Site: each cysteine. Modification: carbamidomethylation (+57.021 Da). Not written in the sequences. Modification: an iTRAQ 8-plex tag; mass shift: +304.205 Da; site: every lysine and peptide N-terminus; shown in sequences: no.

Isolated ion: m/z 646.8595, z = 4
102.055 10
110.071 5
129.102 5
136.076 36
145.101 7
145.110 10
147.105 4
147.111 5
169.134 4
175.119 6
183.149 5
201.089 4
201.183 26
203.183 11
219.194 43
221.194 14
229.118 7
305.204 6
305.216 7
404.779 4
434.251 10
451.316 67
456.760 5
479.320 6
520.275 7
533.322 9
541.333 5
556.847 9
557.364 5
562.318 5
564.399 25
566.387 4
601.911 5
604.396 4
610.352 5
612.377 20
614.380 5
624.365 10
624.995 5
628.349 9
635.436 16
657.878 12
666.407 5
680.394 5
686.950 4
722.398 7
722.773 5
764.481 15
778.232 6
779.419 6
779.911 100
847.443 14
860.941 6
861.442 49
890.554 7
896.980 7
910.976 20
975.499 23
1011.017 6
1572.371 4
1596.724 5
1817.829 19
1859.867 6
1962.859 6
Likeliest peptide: EVFKSDEDYVEALK, high
Modified residues: only the fixed ones | Neutral mass: 2583.409 Da
Fragment assignments:
102.055	immonium E
136.076	immonium Y
201.089	internal-EA
229.118	internal-VE
305.216	intact tag
434.251	b1
451.316	y1
533.322	b2
556.847	b4 2+
562.318	y7-H2O 2+
564.399	y2
635.436	y3
657.878	b6 2+
680.394	b3
722.398	b7 2+
764.481	y4
779.911	b8 2+
861.442	b9 2+
910.976	b10 2+
975.499	b11 2+
1011.017	b12 2+

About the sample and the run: Organism of origin: Phaeodactylum tricornutum. Recorded for this sample: material: cells; fraction: fraction 1. MS instrument: LTQ Orbitrap Velos.